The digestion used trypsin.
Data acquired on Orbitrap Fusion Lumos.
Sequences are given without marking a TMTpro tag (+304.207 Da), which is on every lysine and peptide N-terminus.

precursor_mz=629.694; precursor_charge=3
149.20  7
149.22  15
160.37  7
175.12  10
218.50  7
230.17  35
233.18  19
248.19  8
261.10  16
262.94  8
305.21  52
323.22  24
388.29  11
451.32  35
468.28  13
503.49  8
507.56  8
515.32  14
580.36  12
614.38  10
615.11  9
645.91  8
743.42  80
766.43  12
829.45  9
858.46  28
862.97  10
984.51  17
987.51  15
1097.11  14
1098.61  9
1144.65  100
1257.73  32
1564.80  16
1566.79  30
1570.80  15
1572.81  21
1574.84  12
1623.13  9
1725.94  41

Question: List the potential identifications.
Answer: YKEDYEK
Chance of being right: 99%

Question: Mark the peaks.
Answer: whole tag (305.21) | y1+ (451.32) | b1+ (468.28) | b3++ (515.32) | y2+ (580.36) | y3+ (743.42) | y4+ (858.46) | b4+ (1144.65)

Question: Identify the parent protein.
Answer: Nebulin (Neb, A0A571BF58), residues 272 to 278; number of other genes with the same peptide: 1.

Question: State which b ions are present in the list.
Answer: b1, b3 and b4.

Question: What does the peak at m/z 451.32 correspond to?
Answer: The signal at m/z 451.32 corresponds to y1+, namely the last residue (K), charge 1+.